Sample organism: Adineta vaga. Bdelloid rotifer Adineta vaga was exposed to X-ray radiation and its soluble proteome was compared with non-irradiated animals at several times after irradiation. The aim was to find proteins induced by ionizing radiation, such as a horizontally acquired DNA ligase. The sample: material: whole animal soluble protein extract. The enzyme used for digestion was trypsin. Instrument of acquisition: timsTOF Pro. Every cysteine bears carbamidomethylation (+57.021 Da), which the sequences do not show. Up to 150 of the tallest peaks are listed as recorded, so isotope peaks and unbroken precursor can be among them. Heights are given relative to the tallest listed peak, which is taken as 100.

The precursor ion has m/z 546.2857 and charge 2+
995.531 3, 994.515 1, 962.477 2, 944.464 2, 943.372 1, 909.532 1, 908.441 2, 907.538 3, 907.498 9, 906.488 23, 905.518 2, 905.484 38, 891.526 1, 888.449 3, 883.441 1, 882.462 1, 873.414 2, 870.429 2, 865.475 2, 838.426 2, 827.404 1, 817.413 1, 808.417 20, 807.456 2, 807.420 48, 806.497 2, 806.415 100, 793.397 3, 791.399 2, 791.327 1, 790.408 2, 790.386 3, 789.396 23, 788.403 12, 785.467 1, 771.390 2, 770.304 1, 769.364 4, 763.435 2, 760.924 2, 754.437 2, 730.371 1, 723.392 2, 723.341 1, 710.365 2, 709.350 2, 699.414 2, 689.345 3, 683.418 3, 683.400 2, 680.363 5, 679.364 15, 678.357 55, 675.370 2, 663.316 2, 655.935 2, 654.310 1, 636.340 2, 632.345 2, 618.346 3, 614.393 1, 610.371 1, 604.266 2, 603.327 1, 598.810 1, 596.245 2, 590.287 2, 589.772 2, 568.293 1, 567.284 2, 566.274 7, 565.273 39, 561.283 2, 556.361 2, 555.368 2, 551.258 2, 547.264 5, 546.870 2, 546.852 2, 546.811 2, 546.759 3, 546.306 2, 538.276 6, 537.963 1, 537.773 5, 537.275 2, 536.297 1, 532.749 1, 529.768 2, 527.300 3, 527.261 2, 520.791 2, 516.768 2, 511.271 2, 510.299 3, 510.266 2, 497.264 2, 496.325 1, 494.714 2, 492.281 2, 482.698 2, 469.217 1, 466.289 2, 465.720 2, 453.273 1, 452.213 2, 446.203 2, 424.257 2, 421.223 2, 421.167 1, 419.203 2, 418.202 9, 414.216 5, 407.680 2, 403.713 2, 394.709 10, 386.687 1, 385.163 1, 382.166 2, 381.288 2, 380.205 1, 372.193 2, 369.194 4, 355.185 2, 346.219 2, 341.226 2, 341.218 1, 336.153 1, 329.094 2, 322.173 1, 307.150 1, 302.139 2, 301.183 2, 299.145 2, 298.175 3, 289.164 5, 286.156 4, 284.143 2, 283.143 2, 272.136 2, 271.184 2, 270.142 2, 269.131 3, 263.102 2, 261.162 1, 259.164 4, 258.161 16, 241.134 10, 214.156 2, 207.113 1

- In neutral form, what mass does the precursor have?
  Result 1090.557 Da; calc: (m/z − 1.00728) × 2.

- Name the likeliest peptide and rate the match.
  WVQIFENR (very high, 99%)

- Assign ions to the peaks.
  {"258.161": "a2", "259.164": "a2 M+1", "261.162": "IF internal", "272.136": "y2-NH3", "283.143": "y4++", "286.156": "b2", "289.164": "y2", "341.218": "VQI internal", "394.709": "y6-H2O++", "403.713": "y6++", "414.216": "b3", "418.202": "y3", "419.203": "y3 M+1", "510.266": "b4-NH3", "527.300": "b4", "537.275": "parent-H2O++", "537.773": "parent-NH3++", "538.276": "parent-NH3++ M+1", "547.264": "y4-H2O", "565.273": "y4", "566.274": "y4 M+1", "678.357": "y5", "679.364": "y5 M+1", "680.363": "y5 M+2", "788.403": "y6-H2O", "789.396": "y6-NH3", "806.415": "y6", "807.420": "y6 M+1", "808.417": "y6 M+2", "888.449": "y7-NH3", "905.484": "y7", "906.488": "y7 M+1", "907.498": "y7 M+2"}

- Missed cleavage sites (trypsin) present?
  None were missed.

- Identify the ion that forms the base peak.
  Identity of m/z 806.415: y6 - the last 6 residues (QIFENR), charge 1+.

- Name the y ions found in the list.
  y2, y3, y4, y5, y6 and y7.